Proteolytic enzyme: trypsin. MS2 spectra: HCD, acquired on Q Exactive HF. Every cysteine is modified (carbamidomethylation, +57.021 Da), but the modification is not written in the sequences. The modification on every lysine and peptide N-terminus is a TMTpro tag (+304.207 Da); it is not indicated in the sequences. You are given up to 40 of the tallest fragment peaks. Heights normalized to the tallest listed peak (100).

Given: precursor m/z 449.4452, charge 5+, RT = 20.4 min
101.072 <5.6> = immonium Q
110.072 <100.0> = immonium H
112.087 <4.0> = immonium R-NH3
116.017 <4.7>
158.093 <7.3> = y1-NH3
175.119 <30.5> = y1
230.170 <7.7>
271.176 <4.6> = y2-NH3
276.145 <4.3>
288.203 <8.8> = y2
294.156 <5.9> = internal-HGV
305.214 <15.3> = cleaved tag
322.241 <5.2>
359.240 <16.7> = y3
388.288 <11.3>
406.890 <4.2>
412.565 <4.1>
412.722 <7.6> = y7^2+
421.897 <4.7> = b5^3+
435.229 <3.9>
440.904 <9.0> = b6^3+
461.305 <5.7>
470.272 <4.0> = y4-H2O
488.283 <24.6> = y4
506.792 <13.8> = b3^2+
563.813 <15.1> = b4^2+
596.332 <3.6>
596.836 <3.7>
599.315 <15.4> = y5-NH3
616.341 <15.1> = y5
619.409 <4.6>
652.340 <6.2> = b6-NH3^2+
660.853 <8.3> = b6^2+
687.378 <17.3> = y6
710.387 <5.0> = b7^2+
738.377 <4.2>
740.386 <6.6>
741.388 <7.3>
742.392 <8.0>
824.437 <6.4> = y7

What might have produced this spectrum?
CKDNHGVHAQEALR (confidence 99%)

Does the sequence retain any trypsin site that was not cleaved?
1, located after K2.